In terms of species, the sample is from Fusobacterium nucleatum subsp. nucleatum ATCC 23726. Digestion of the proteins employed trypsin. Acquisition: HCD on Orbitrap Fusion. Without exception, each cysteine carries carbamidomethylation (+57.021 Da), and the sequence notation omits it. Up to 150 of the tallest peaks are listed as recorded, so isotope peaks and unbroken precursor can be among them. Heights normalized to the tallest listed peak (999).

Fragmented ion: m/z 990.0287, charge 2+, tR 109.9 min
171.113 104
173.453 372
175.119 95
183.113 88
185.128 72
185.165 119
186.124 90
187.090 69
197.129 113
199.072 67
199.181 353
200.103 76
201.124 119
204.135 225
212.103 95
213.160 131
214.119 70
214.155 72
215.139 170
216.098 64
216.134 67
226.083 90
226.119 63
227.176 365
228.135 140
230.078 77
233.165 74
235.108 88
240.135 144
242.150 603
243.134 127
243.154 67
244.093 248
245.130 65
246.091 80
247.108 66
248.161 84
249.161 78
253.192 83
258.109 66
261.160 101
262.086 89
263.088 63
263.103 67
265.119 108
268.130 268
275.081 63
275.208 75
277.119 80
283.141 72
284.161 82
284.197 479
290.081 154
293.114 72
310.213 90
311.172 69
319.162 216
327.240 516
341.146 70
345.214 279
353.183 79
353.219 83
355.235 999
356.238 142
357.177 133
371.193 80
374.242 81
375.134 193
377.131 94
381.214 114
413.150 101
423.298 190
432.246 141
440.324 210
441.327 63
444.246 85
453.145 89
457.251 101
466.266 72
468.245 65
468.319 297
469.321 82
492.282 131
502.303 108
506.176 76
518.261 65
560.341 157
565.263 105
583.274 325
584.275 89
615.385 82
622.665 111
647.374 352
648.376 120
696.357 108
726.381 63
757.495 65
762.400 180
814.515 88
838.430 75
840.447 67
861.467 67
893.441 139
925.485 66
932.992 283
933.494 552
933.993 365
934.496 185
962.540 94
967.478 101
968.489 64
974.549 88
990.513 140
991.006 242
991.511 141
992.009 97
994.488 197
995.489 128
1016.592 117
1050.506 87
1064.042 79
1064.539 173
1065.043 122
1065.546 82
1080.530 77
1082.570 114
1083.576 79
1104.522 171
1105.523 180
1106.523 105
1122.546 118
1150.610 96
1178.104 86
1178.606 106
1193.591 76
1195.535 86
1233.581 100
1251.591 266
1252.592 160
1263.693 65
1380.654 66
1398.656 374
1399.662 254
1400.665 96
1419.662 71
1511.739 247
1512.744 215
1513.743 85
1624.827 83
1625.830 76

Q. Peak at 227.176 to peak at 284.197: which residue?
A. The peaks are 57.021 apart, matching glycine (G) with residue mass 57.021.

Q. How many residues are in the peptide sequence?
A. Its length is 18 residues.

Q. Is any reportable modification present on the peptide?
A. Negative.

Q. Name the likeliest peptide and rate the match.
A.
1) ILGAILFEQTMDSKIDGK (very high)

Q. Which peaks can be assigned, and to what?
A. 186.124 = y2-H2O; 199.181 = a2; 204.135 = y2; 227.176 = b2; 242.150 = internal LGA; 243.154 = internal LGA isotope; 284.197 = b3; 319.162 = y3; 327.240 = a4; 355.235 = b4; 356.238 = b4 isotope; 374.242 = internal ILF; 432.246 = y4; 440.324 = a5; 441.327 = a5 isotope; 444.246 = internal DSKI; 468.319 = b5; 469.321 = b5 isotope; 518.261 = internal LFEQ; 560.341 = y5; 647.374 = y6; 648.376 = y6 isotope; 762.400 = y7; 893.441 = y8; 933.494 = y17²⁺; 933.993 = y17²⁺ isotope; 934.496 = y17²⁺ 2nd isotope; 994.488 = y9; 995.489 = y9 isotope; 1105.523 = y10-NH3; 1106.523 = y10-NH3 isotope; 1122.546 = y10; 1233.581 = y11-H2O; 1251.591 = y11; 1252.592 = y11 isotope; 1380.654 = y12-H2O; 1398.656 = y12; 1399.662 = y12 isotope; 1400.665 = y12 2nd isotope; 1511.739 = y13; 1512.744 = y13 isotope; 1513.743 = y13 2nd isotope; 1624.827 = y14; 1625.830 = y14 isotope

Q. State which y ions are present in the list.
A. y2, y3, y4, y5, y6, y7, y8, y9, y10, y11, y12, y13, y14 and y17.

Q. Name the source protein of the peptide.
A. Fructose-bisphosphate aldolase class 1 (fda, Q8RGH3), residues 67 to 84.

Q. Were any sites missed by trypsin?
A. Missed cleavages: 1; C-terminal to K14.